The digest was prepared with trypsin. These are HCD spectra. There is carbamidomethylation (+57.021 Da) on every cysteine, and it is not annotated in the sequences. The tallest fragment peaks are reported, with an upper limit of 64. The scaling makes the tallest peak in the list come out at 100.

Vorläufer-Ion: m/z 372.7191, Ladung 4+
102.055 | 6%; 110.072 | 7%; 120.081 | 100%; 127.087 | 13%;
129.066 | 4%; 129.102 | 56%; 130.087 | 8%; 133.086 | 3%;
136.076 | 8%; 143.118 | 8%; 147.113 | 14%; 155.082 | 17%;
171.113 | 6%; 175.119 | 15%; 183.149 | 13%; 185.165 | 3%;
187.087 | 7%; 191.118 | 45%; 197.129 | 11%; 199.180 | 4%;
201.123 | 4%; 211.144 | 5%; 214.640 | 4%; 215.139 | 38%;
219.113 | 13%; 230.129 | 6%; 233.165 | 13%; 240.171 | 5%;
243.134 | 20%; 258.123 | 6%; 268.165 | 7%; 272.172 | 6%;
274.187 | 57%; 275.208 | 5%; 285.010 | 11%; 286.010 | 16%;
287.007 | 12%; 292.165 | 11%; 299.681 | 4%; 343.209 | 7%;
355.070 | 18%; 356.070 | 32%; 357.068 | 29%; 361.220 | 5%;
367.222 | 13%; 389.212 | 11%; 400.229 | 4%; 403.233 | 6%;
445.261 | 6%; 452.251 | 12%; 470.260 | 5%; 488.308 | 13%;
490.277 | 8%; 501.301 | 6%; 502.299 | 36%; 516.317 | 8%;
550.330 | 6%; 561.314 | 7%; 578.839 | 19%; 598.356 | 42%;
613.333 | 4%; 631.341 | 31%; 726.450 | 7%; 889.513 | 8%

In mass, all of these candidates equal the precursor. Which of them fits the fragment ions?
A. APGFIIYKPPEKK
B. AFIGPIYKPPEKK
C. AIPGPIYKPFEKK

B fits best.

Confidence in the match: high
Explained peaks: {"102.055": "imm(E)", "120.081": "imm(F)", "129.102": "y1-H2O", "130.087": "y1-NH3", "136.076": "imm(Y)", "147.113": "y1", "191.118": "a2", "219.113": "b2", "268.165": "int. IGP", "275.208": "y2", "299.681": "y5^2", "367.222": "y9^3", "445.261": "y7^2", "452.251": "int. KPPE", "501.301": "y4", "502.299": "int. PIYK", "550.330": "y9^2", "578.839": "y10^2", "598.356": "y5", "726.450": "y6", "889.513": "y7"}